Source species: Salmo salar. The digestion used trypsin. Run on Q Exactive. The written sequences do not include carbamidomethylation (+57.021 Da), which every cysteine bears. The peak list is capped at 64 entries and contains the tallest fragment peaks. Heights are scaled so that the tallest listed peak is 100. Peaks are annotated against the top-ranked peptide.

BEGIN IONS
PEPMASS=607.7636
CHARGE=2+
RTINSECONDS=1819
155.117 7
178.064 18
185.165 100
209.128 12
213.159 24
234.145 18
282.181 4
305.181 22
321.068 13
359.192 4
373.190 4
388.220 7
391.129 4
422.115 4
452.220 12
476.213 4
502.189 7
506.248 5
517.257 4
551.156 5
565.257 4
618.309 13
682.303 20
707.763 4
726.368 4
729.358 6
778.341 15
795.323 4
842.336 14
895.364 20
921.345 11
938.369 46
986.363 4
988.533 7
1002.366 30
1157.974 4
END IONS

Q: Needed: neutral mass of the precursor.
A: 1213.513 Da. Working: subtract the proton mass 1.00728 from the m/z, then multiply by 2.

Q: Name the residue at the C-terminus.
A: Lysine, i.e. K.

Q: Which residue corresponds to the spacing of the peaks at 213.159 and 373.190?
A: The gap is 160.031, which matches cysteine (C) with carbamidomethylation, residue mass 160.031.

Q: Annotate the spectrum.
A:
y2 +SK: 234.145
y3 +A: 305.181
y4 +M[Oxidation]: 452.220
y6 +TE: 682.303
y7 +C: 842.336
y8 +C: 1002.366
b2 +LV: 213.159
b3 +C: 373.190
y4-CH4SO: 388.220
y5-CH4SO: 517.257
y6-CH4SO: 618.309
y7-CH4SO: 778.341
y8-CH4SO: 938.369
a2: 185.165
int(CC): 321.068
int(CTE): 391.129
int(CCT): 422.115
int(CCTE): 551.156

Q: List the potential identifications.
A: LVCCTEM[Oxidation]ASK - 99%

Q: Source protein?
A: Complement C3 (LOC106595495, A0A1S3QRL5), residues 725 to 734 (shared; other genes: 3).

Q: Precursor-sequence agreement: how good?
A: The m/z calculates to 607.7643, so the error is -1.2 ppm.

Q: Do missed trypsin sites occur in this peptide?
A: None.

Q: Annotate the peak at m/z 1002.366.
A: Ion: y8. m/z: 1002.366. Corresponds to the last 8 residues (CCTEMASK), charge 1+.